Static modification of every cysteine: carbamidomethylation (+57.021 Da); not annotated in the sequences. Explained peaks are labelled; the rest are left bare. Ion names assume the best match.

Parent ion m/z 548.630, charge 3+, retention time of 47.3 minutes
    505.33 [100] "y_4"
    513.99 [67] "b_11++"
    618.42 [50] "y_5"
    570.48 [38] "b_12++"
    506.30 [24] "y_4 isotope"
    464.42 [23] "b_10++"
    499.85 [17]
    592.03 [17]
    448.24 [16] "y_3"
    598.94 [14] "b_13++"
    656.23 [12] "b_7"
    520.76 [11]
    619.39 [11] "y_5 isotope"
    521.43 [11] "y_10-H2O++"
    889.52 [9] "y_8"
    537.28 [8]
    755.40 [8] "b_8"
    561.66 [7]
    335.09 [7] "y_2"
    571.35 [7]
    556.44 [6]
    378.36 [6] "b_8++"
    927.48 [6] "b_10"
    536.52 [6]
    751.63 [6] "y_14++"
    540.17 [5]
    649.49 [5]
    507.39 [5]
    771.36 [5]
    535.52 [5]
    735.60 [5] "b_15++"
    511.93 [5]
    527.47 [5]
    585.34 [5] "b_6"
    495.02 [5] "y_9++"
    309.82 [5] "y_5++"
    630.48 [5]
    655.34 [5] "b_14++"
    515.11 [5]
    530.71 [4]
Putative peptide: AAGKEQAVGDVLGLCR, near certain
Mods: only the fixed ones | Elemental formula: C68H118N22O23S | Matched intensity: 77% | Measured neutral mass: 1642.868 Da

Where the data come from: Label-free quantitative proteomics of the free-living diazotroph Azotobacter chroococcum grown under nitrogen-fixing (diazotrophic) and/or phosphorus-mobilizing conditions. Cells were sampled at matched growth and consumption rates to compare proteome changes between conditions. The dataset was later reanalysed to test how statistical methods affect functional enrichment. Sample details: organism: Azotobacter chroococcum; strain: NCIMB 8003; material: cells. The digestion used trypsin. Data were collected with CID fragmentation on Orbitrap Fusion. Fragment tolerance: 0.5 m/z.